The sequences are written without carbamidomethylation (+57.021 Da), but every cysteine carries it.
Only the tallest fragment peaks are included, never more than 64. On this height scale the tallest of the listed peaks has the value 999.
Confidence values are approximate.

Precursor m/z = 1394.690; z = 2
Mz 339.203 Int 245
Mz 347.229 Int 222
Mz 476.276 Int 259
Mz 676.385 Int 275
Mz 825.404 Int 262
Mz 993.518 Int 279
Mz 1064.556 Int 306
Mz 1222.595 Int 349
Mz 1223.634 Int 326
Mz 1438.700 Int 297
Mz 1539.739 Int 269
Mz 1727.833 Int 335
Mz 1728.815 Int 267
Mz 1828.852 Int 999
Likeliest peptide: VGSVLGSSSSVTSTTSESAATSESIESLK 0.90
PTMs: none
Chemical formula: C113H194N30O51
Share of listed intensity explained: 77%
Observed mass: 2787.365 Da
Order not shown by the fragments: V1-V11, S13-T14, S16-E17, S18-A19, T21-E23, S24-I25, S27-K29
What each peak is: 347.229 is y3; 476.276 is y4; 676.385 is y6; 993.518 is y9; 1064.556 is y10; 1222.595 is y12; 1438.700 is y14; 1539.739 is y15; 1727.833 is y17; 1828.852 is y18

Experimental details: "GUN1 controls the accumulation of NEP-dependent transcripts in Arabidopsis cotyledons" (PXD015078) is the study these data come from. Species: Arabidopsis thaliana. Sample details: strain: Col-0; genotype: wild type; material: seedlings (cotyledons); treatment: lincomycin; time: 6 days after sowing; extract: soluble protein fraction. Enzymatic digestion was performed using trypsin. What were the spectra measured on? Q Exactive.